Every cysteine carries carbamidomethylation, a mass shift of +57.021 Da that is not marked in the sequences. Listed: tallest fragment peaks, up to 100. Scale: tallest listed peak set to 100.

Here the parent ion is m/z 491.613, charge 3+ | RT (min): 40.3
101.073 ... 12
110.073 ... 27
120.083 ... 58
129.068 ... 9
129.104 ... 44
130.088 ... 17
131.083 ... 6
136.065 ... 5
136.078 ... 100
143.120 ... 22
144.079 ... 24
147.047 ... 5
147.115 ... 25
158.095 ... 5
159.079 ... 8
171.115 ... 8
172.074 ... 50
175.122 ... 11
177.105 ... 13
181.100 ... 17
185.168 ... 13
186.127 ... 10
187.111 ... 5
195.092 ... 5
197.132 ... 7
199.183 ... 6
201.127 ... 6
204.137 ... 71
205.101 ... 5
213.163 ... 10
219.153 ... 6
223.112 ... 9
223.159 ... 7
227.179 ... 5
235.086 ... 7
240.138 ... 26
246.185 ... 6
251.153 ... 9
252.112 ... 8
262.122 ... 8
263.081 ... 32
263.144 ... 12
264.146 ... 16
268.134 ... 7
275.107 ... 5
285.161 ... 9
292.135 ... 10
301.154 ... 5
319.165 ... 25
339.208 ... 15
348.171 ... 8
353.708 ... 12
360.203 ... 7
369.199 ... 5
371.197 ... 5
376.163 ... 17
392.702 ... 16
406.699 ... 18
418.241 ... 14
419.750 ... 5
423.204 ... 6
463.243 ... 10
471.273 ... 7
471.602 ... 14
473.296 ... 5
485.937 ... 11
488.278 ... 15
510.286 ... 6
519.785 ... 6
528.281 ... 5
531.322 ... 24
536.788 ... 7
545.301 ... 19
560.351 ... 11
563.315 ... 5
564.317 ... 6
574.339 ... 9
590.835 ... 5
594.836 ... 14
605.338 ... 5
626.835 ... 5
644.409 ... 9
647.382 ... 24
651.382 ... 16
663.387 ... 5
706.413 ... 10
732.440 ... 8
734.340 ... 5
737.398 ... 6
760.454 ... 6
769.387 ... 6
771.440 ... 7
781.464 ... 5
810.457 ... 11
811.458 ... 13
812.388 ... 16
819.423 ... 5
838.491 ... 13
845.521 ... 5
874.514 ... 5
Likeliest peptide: [Carbamyl]-QLVNHGHILVDGK
Probability: 90%
Elemental formula: C64H105N21O19; Backbone bonds with an ion: 12 of 12; Observed mass: 1471.817 Da; Order not shown by the fragments: none
Labelled peaks:
147.115,y1
204.137,y2
319.165,y3
418.241,y4
531.322,y5
644.409,y6
781.464,y7
838.491,y8
419.750,y8(2+)
488.278,y9(2+)
545.301,y10(2+)
594.836,y11(2+)
651.382,y12(2+)
172.074,b1
285.161,b2
129.104,y1-H2O
130.088,y1-NH3
186.127,y2-H2O
187.111,y2-NH3
301.154,y3-H2O
536.788,y10-NH3(2+)
268.134,b2-NH3
812.388,b7-NH3
406.699,b7-NH3(2+)
463.243,b8-NH3(2+)
519.785,b9-NH3(2+)
626.835,b11-NH3(2+)
144.079,a1
485.937,p-NH3(3+)
101.073,imm Q
110.073,imm H

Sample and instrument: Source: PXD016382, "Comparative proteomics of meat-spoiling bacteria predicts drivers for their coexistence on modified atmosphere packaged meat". Recorded for this sample: material: bacterial cells; medium: meat simulation medium; time: exponential growth phase. For digestion, trypsin was used. MS/MS on Q Exactive HF-X, fragmentation by HCD.